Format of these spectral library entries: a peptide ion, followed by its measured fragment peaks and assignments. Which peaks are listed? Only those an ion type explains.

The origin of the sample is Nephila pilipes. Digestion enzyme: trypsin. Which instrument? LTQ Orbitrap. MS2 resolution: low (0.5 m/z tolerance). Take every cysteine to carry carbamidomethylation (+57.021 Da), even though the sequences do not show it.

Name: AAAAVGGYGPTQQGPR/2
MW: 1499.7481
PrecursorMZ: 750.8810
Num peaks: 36
272.24 3 y_2
285.13 7 b_4
329.30 12 y_3
356.28 7 a_5
384.08 11 b_5
413.27 3 a_6
441.27 3 b_6
457.23 15 y_4
498.11 5 b_7
559.34 3 y_11(2+)
585.35 3 y_5
608.85 12 y_12(2+)
643.34 19 b_8-18
661.31 46 b_8
679.98 11 y_14(2+)
690.30 2 a_9
700.21 13 b_9-18
718.14 27 b_9
742.05 11 precursor-18(2+)
783.32 52 y_7
822.47 5 y_8-18
840.50 100 y_8
841.50 6 y_8 M+1
1003.54 19 y_9
1026.37 2 b_12-18
1044.34 13 b_12
1060.52 22 y_10
1061.51 3 y_10 M+1
1099.53 4 y_11-18
1117.46 78 y_11
1118.45 5 y_11 M+1
1154.56 4 b_13-18
1172.44 19 b_13
1173.32 3 b_13 M+1
1216.54 7 y_12
1229.50 5 b_14
How sure: 99%